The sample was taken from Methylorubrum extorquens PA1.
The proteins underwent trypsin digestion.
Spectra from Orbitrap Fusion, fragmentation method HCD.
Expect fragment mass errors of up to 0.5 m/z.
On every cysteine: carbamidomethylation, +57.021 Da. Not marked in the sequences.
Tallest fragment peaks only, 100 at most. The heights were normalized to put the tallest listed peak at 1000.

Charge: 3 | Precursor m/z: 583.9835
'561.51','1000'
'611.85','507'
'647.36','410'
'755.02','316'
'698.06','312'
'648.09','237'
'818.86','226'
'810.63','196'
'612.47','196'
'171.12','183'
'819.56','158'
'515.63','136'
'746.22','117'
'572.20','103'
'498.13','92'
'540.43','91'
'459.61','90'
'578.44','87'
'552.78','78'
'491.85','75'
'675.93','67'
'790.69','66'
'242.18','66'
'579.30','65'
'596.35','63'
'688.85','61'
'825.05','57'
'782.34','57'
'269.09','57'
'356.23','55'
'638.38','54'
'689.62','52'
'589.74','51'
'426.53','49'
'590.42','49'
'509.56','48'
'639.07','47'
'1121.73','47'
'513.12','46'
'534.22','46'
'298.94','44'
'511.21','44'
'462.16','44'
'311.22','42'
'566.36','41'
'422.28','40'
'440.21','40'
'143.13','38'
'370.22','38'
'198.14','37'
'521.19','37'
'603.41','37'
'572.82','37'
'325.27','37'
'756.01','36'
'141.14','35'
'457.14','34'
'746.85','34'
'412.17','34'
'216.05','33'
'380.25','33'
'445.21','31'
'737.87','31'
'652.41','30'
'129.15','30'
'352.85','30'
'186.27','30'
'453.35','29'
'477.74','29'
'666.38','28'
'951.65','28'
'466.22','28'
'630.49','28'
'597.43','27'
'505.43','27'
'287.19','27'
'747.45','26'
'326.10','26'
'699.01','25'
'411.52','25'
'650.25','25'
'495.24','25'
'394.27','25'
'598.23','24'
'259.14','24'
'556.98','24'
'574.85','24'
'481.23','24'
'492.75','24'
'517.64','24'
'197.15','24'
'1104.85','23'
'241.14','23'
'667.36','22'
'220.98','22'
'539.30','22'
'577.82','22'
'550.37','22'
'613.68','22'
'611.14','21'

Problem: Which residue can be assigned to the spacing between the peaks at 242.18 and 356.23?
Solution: With a residue mass of 114.04, asparagine (N) matches the gap of 114.05.

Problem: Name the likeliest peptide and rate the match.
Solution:
- LGANTATPTAANAPARPR (confident)

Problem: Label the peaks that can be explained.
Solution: a2 at 143.13, b2 at 171.12, b3 at 242.18, b4 at 356.23, y17-H2O+++ at 540.43, y11++ at 561.51, y5 at 596.35, y5 isotope at 597.43, y12++ at 611.85, y13++ at 647.36, y14++ at 698.06, y15-H2O++ or y15-NH3++ at 746.22, y15++ at 755.02, y17++ at 818.86, y11 at 1121.73

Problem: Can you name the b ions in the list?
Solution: b2, b3 and b4.

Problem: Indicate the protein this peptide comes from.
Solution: Uncharacterized protein (KEC54_16480, A0AAX3WAP3), residues 319 to 336 (shared; other genes: 2).

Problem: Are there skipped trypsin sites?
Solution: No missed cleavages.

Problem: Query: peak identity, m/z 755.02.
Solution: mz=755.02; ion=y15++; description=the last 15 residues (NTATPTAANAPARPR), charge 2+